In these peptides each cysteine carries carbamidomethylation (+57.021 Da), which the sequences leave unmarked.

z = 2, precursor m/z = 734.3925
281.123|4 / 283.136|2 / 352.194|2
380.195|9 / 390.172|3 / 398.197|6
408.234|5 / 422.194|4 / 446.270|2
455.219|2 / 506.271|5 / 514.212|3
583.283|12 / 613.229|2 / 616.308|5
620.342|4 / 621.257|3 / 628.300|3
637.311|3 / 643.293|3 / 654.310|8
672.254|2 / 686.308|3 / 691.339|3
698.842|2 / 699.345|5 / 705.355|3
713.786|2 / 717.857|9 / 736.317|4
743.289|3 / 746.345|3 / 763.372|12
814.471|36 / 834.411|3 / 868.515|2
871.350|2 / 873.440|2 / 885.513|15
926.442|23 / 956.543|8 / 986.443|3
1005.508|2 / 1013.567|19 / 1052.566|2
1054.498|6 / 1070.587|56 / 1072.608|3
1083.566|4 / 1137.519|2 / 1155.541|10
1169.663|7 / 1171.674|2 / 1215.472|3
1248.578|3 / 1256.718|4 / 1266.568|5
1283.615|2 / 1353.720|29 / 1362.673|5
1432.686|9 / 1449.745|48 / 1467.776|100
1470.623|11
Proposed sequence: NPSVGGAAPTGLGITR (confident)
Modified residues: none
Formula: C62H106N20O21
Monoisotopic mass: 1466.7841 Da
Explained intensity: 57%
Cleavages seen: 9 of 15
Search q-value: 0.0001
Taxon: Periconia digitata
Peak identities: 446.270 is y4, 814.471 is y8, 885.513 is y9, 956.543 is y10, 1013.567 is y11, 1070.587 is y12, 1169.663 is y13, 1256.718 is y14, 1353.720 is y15, 398.197 is b4, 455.219 is b5, 583.283 is b7, 654.310 is b8, 1052.566 is y12-H2O, 620.342 is y14-NH3++, 281.123 is b3-H2O, 380.195 is b4-H2O, 834.411 is b10-H2O, 1005.508 is b12-NH3, 1467.776 is precursor

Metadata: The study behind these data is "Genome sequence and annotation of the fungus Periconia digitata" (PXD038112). The sample was sourced from Periconia digitata. Recorded for this sample: strain: Y3 (CNCM I-4278); material: mycelium. Proteins were digested with trypsin. Measured on timsTOF Pro.